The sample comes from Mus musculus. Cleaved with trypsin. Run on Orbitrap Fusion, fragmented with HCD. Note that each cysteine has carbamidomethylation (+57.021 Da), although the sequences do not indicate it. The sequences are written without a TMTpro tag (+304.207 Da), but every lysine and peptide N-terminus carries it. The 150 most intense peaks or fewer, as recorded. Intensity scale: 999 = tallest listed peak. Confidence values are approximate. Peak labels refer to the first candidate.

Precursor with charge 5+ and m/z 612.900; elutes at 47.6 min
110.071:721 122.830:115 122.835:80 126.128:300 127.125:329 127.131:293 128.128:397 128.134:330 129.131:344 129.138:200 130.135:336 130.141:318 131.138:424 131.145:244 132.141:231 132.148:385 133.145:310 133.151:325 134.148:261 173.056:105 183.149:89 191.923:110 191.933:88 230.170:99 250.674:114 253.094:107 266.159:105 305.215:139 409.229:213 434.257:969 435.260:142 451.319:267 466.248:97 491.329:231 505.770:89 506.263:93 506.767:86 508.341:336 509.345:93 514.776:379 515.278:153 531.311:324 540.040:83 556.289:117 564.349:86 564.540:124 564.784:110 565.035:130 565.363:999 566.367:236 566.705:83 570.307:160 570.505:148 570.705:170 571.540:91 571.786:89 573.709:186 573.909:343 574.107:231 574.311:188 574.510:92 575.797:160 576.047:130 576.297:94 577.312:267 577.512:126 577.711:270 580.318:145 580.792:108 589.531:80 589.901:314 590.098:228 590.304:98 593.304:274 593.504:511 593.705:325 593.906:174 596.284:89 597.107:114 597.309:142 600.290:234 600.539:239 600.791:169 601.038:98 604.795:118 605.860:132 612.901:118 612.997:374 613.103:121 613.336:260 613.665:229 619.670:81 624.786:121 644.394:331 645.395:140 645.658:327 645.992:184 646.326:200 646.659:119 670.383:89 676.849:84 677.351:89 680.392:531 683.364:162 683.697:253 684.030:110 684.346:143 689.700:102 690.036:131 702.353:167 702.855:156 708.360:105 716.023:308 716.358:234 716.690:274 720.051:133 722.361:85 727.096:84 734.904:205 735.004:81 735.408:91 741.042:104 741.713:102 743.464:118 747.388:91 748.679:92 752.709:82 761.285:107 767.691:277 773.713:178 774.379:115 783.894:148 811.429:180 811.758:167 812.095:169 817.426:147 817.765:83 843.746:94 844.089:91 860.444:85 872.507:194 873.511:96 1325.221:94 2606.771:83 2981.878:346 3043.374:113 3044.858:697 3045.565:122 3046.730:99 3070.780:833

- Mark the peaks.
  y1 +K (451.319), y2 +G (508.341), y3 +G (565.363), y4 +D (680.392), y5^2 +H (409.229), y6^2 +N (466.248), y7^2 +P (514.776), b1 +E (434.257), b2 +P (531.311), b3 +I (644.394), b4 +V (743.464), b5 +E (872.507), b10^2 (783.894), b15^3 (748.679), y7-18^2 (505.770), y7-17^2 (506.263), y8-98^2 (556.289), y8-18^2 (596.284), b8-98^2 (605.860), b9-98^2 (670.383), b10-98^2 (734.904), prec-98^5 (593.304), prec^5 (612.901), immonium H (110.071), intact tag (305.215), tag reporter (126.128), tag reporter (127.125), tag reporter (127.131), tag reporter (128.128), tag reporter (128.134), tag reporter (129.131), tag reporter (129.138), tag reporter (130.135), tag reporter (130.141), tag reporter (131.138), tag reporter (131.145), tag reporter (132.141), tag reporter (132.148), tag reporter (133.145), tag reporter (133.151), tag reporter (134.148), b1 13C (435.260), y7-17^2 13C (506.767), y2 13C (509.345), y7^2 13C (515.278), y3 13C (566.367), prec-98^5 13C (593.504), prec-98^5 13C2 (593.705), prec-98^5 13C3 (593.906), prec^5 13C (613.103), b3 13C (645.395), b10-98^2 13C (735.408), b5 13C (873.511)

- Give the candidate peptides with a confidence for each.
  EPIVEVRT[Phospho]EEERT[Phospho]PNHDGGK
Match confidence: confident